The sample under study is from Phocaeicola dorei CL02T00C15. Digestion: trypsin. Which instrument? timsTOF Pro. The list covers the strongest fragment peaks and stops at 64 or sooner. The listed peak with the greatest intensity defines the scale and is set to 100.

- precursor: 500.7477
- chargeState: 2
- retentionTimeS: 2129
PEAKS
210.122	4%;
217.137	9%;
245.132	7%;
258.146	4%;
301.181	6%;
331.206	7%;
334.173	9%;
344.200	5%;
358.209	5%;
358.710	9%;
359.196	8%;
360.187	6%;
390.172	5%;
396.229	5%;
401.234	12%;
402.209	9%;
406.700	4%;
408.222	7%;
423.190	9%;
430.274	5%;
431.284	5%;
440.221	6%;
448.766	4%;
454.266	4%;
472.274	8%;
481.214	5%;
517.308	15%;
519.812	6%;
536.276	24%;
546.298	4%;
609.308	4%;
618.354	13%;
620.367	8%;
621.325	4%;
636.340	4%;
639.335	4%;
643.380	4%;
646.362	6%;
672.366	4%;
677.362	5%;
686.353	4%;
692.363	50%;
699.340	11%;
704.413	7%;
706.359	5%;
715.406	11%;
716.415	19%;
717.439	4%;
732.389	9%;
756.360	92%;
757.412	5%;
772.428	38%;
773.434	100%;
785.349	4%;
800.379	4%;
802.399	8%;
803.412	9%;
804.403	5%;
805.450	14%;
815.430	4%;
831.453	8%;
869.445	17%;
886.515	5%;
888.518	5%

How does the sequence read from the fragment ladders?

Given a precursor m/z of 500.7477 and a charge of 2+, the neutral mass equals 999.481 Da.

The y series goes from the C-terminus, and its starting value is water plus a proton (19.018):
y? 423.190: +404.172 = an unresolved gap
y? 536.276: +113.086 = L/I
y? 699.340: +163.064 = Y
y? 756.360: +57.020 = G
y? 869.445: +113.085 = L/I
Last y ion to MH+: 131.04 = M

Result: MLGYL{404.172}, incomplete where a mass is shown. L = Leu or Ile.

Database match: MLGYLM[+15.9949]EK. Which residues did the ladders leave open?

The gap of 404.172 is M[+15.9949]EK, calculated 404.173.
Whole peptide: calculated 999.477 Da, measured 999.481.

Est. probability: 99%
Identified fragments:
| m/z | ion |
|---|---|
| 217.137 | a_2 |
| 245.132 | b_2 |
| 258.146 | y_2-H2O |
| 390.172 | int. LM[+15.9949]E |
| 423.190 | y_3 |
| 472.274 | y_4-CH4SO |
| 481.214 | int. GYLM[+15.9949] |
| 536.276 | y_4 |
| 692.363 | y_6-CH4SO |
| 699.340 | y_5 |
| 756.360 | y_6 |
| 805.450 | y_7-CH4SO |
| 869.445 | y_7 |